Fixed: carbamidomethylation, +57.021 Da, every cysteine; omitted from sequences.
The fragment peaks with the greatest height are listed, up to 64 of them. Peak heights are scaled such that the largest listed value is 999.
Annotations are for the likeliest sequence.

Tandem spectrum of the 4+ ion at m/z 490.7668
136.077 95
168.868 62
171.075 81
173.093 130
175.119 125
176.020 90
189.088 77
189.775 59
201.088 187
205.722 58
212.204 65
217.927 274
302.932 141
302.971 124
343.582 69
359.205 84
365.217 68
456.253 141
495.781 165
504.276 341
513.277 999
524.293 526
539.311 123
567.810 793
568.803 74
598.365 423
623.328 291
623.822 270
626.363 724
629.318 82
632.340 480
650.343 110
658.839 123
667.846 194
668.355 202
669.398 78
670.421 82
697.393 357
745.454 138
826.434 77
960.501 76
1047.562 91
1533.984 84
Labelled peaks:
- internal ST-H2O, 171.075
- internal AE-CO, 173.093
- y1, 175.119
- internal ST, 189.088
- internal AE, 201.088
- b4, 456.253
- y9^2+, 495.781
- y4, 504.276
- b5, 513.277
- y10^2+, 524.293
- y11^2+, 567.810
- a6, 598.365
- y12-H2O^2+, 623.328
- y12-NH3^2+, 623.822
- b6, 626.363
- y12^2+, 632.340
- y13-H2O^2+, 658.839
- y13^2+, 667.846
- a7, 669.398
- b7, 697.393
- y6, 745.454
- b8, 826.434
- y10, 1047.562
Call: RAVEGLAESGGSTLKSIER (almost certain)
Chemical formula: C81H142N26O30
Error: -0.2 ppm
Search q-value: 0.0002
From protein: Histone acetyltransferase KAT6A (KAT6A, Q92794)
Species: Homo sapiens
Order taken from the database: R1-E4, G11-T13, L14-K15, S16-E18

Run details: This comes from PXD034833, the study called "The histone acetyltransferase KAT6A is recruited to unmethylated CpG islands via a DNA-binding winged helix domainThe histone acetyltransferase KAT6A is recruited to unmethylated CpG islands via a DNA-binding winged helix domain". Organism of origin: Homo sapiens. Conditions of this sample: strain: HEK293; material: cells; extract: FLAG immunoprecipitation. Peptides were generated by digestion with trypsin. Fragmentation by HCD; spectra measured on Q Exactive HF.